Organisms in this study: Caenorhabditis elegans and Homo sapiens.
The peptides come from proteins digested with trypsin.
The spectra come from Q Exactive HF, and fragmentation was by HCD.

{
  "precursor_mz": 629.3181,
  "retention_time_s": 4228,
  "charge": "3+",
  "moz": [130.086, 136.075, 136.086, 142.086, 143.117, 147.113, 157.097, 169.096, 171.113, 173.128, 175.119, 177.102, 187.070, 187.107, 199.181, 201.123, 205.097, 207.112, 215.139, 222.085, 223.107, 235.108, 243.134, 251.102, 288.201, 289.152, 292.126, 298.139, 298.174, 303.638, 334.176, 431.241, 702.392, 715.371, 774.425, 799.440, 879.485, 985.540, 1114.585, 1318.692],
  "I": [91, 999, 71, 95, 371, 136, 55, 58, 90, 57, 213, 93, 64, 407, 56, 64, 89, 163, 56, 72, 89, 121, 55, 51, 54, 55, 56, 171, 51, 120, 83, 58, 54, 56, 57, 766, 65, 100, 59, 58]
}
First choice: GIYAYGFEK[Carboxymethyl]PSAIQQR (confidence 75%); other (confidence 25%)
Labelled peaks:
- 175.119: y1
- 431.241: y3
- 702.392: y6
- 799.440: y7
- 985.540: y8
- 1114.585: y9
- 171.113: b2
- 334.176: b3
- 143.117: a2
- 177.102: internal GF-CO
- 205.097: internal GF
- 207.112: internal YA-CO
- 235.108: internal YA
- 136.075: imm Y